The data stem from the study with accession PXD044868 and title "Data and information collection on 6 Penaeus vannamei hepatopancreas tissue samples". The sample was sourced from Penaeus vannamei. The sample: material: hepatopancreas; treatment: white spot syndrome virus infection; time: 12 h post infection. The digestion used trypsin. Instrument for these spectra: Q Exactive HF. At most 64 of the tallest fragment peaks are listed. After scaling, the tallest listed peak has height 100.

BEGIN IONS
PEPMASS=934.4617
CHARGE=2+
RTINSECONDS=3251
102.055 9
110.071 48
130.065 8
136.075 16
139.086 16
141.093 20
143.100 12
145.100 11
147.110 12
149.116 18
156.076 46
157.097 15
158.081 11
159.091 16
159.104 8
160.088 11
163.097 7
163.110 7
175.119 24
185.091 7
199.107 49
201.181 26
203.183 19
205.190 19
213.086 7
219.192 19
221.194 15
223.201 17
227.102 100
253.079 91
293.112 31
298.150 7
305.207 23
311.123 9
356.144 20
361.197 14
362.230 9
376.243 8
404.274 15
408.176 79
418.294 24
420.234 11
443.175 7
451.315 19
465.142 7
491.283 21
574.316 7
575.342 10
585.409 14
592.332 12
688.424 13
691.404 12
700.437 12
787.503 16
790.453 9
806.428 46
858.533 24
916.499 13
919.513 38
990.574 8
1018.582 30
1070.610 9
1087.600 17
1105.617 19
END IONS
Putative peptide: [iTRAQ8plex]-WTVDLVSPEEPEY
Match confidence: almost certain, 99%
Calculated monoisotopic mass: 1866.9194 Da; Backbone bonds with an ion: 9 of 12; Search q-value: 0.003; Source protein: Peptidase M60 domain-containing protein (C7M84_018881, A0A3R7LZK3); Position in protein: 144-156; Cleavage: one end was not made by the enzyme
Peak labels:
- immonium E, 102.055
- immonium Y, 136.075
- immonium W, 159.091
- y2-H2O, 293.112
- y2, 311.123
- internal PEE, 356.144
- y3, 408.176
- internal SPEE, 443.175
- b1, 491.283
- b2-H2O, 574.316
- b2, 592.332
- b3, 691.404
- b4, 806.428
- b5, 919.513
- b6, 1018.582
- b7-H2O, 1087.600
- b7, 1105.617